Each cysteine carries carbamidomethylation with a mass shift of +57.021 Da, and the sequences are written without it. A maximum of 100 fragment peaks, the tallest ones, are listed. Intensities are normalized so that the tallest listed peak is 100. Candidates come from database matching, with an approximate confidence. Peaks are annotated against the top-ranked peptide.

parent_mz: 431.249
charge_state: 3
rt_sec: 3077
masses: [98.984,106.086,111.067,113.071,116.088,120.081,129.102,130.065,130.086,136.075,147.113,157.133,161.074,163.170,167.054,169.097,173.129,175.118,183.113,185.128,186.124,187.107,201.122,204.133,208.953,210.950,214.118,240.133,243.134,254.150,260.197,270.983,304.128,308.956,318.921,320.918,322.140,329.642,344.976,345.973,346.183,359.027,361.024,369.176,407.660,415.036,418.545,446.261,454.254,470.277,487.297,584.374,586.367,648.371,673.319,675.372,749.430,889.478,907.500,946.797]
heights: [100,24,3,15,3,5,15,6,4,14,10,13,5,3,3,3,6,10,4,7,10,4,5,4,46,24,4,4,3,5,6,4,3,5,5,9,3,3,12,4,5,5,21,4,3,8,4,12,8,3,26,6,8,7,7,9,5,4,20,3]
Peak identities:
175.118  y1 +R
487.297  y4 +PSK
586.367  y5 +V
749.430  y6 +Y
907.500  y8 +GT
454.254  y8++
201.122  b2 +IS
470.277  y4-NH3
183.113  b2-H2O
254.150  b3-H2O
173.129  a2
304.128  int. GTY-H2O
322.140  int. GTY
136.075  imm Y
Peptide: ISAIGTYVPSKR [99%]
Modified residues: none
Calculated monoisotopic mass: 1290.7296 Da
Intensity explained: 21%
Cleavages seen: 6 of 11
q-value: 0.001
Protein's organism: Bacillus atrophaeus
Measured neutral mass: 1290.725 Da
Order not fixed by the main ion series: I1-S2, A3-I4, G5-T6, P9-K11

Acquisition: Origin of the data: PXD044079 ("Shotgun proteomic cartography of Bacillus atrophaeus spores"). The sample derives from Bacillus atrophaeus ATCC 9372. The sample: strain: ATCC 9372; material: spores; extract: SDS-PAGE single band, trypsin digest. The peptides result from digestion with trypsin. Instrument = Q Exactive HF.